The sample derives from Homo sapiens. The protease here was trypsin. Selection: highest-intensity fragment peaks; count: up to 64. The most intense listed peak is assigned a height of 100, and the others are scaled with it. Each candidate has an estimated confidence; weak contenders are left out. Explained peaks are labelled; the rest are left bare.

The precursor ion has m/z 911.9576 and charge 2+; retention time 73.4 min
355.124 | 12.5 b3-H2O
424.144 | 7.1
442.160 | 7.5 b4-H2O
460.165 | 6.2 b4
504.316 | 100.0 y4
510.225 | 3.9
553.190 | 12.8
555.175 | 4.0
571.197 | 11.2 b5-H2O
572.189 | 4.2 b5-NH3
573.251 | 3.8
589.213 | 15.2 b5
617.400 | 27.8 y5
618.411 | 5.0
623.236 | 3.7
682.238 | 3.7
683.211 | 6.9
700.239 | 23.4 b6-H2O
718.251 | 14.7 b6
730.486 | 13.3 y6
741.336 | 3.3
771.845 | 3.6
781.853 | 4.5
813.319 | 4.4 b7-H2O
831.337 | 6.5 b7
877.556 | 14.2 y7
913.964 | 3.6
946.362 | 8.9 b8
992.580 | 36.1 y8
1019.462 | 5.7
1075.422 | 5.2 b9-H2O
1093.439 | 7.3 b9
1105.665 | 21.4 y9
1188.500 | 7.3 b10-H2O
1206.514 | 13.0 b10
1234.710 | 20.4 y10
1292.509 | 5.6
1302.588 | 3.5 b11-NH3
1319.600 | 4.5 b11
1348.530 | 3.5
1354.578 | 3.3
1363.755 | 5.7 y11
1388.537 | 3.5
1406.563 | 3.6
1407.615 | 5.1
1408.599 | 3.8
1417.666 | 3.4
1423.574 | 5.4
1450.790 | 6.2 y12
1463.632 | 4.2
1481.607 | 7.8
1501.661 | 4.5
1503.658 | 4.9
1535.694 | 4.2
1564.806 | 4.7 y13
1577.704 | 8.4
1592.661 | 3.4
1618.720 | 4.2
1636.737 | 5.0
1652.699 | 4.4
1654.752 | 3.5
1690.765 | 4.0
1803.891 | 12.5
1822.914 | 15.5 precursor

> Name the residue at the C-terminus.
K (lysine).

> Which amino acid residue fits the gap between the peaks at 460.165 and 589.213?
Spacing 129.048 -> glutamate (E), residue mass 129.043.

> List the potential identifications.
EENSEEIDFILPFLK - very high

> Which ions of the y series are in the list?
y4, y5, y6, y7, y8, y9, y10, y11, y12 and y13.

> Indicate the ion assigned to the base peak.
That peak, m/z 504.316, is y4: the last 4 residues (PFLK), charge 1+.

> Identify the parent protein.
Peroxisomal ATPase PEX1 (PEX1, O43933), residues 538 to 552.